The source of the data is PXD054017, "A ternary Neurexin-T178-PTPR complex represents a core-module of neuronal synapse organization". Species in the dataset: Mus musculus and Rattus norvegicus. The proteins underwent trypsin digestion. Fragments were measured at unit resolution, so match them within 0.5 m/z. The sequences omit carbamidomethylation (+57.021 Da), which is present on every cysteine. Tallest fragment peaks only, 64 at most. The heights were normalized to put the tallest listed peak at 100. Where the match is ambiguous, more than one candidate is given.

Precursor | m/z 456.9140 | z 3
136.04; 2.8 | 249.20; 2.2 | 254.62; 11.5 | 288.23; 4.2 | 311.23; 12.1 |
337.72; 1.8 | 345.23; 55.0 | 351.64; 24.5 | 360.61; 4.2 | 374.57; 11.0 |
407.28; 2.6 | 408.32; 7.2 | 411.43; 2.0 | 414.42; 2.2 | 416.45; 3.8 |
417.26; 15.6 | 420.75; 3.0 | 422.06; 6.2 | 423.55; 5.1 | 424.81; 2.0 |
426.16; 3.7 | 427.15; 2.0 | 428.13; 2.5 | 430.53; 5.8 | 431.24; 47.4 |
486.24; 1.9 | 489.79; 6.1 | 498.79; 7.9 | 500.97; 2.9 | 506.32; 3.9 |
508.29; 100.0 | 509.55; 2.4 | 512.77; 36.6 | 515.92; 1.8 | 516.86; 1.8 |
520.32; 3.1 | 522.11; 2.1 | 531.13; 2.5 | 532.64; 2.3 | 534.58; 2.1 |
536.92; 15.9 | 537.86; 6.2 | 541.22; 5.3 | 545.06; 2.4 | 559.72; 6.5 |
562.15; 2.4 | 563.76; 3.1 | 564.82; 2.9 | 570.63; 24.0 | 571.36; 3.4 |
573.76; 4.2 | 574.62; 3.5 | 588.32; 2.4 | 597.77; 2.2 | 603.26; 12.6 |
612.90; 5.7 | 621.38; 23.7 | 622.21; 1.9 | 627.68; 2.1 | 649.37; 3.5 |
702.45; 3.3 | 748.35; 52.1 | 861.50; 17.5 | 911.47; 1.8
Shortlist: {"LHPDGT[Formyl]VLYGLR": "about even, 55%", "[Formyl]-LHPDGTVLYGLR": "less likely, 35%", "none of these": "less likely, 10%"}
Neutral mass: 1367.720 Da
Assignments for the first candidate:
136.04,imm(Y)
254.62,y4++
288.23,y2
311.23,y5++
345.23,y3
374.57,b7++
431.24,b8++
508.29,y4
512.77,b9++
520.32,b5
597.77,b11++
603.26,y5-H2O
621.38,y5
622.21,y5 iso1
649.37,b6
748.35,b7
861.50,b8